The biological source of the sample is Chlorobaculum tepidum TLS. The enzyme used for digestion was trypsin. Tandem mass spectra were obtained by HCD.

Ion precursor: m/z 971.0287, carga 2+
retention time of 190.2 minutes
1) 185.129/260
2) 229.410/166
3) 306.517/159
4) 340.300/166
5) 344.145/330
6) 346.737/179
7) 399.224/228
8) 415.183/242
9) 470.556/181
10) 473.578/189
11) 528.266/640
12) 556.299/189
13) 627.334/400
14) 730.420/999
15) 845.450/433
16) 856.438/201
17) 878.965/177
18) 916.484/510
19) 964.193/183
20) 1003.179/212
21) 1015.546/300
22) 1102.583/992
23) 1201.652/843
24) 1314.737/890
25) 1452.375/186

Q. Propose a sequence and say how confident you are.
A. ALVDEVIVSVADGAVTVQR (prob. 0.90)

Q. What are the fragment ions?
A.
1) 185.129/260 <b2>
2) 229.410/166 <n/a>
3) 306.517/159 <n/a>
4) 340.300/166 <n/a>
5) 344.145/330 <VDE internal>
6) 346.737/179 <n/a>
7) 399.224/228 <b4>
8) 415.183/242 <n/a>
9) 470.556/181 <n/a>
10) 473.578/189 <n/a>
11) 528.266/640 <b5>
12) 556.299/189 <n/a>
13) 627.334/400 <b6>
14) 730.420/999 <y7>
15) 845.450/433 <y8>
16) 856.438/201 <n/a>
17) 878.965/177 <n/a>
18) 916.484/510 <y9>
19) 964.193/183 <n/a>
20) 1003.179/212 <n/a>
21) 1015.546/300 <y10>
22) 1102.583/992 <y11>
23) 1201.652/843 <y12>
24) 1314.737/890 <y13>
25) 1452.375/186 <n/a>

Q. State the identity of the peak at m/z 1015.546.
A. m/z 1015.546 is identified as y10, representing the last 10 residues (VADGAVTVQR), charge 1+.